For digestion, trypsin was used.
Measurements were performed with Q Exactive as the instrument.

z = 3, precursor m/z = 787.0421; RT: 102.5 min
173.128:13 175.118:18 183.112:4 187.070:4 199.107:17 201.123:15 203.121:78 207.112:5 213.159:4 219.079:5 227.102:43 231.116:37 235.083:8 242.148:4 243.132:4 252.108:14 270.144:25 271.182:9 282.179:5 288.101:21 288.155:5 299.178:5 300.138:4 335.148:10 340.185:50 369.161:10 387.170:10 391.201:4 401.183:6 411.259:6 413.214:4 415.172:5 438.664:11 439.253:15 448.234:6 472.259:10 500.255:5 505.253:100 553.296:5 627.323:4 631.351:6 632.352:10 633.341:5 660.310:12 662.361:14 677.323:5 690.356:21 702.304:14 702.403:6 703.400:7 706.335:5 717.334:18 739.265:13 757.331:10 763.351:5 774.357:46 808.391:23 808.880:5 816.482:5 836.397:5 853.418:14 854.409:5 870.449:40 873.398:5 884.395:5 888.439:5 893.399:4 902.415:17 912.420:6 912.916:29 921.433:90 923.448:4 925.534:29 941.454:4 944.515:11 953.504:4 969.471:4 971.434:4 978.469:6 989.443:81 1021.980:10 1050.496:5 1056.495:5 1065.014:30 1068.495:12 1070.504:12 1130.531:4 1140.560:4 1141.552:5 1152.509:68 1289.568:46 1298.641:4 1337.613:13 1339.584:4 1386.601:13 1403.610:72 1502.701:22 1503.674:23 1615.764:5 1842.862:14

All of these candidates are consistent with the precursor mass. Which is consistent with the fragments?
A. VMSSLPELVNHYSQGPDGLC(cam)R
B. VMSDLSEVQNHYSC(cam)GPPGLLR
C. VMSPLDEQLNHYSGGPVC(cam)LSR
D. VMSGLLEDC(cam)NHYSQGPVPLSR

Result: A, VMSSLPELVNHYSQGPDGLC(cam)R. Looking at matched b and y ions, we get 18 for A, 7 for B, 5 for C and 4 for D.

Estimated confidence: confident, 99%
Fragment assignments:
mz,ion
175.118,y1
335.148,y2
448.234,y3
505.253,y4
717.334,y6
774.357,y7
902.415,y8
989.443,y9
1152.509,y10
1289.568,y11
1403.610,y12
702.304,y12(2+)
1615.764,y14
808.391,y14(2+)
921.433,y16(2+)
1065.014,y19(2+)
1130.531,y20(2+)
231.116,b2
757.331,y7-NH3
884.395,y8-H2O
971.434,y9-H2O
912.420,y16-H2O(2+)
912.916,y16-NH3(2+)
969.471,y17-NH3(2+)
1056.495,y19-NH3(2+)
300.138,b3-H2O
387.170,b4-H2O
500.255,b5-H2O
677.323,b12-NH3(2+)
203.121,a2
173.128,internal SL-CO
183.112,internal SL-H2O
199.107,internal PE-CO
201.123,internal SL
213.159,internal LV
219.079,internal MS
227.102,internal PE
243.132,internal EL
252.108,internal NH
270.144,internal SSL-H2O
288.155,internal SSL
340.185,internal LPE
415.172,internal NHY
439.253,internal PELV
553.296,internal PELVN
690.356,internal PELVNH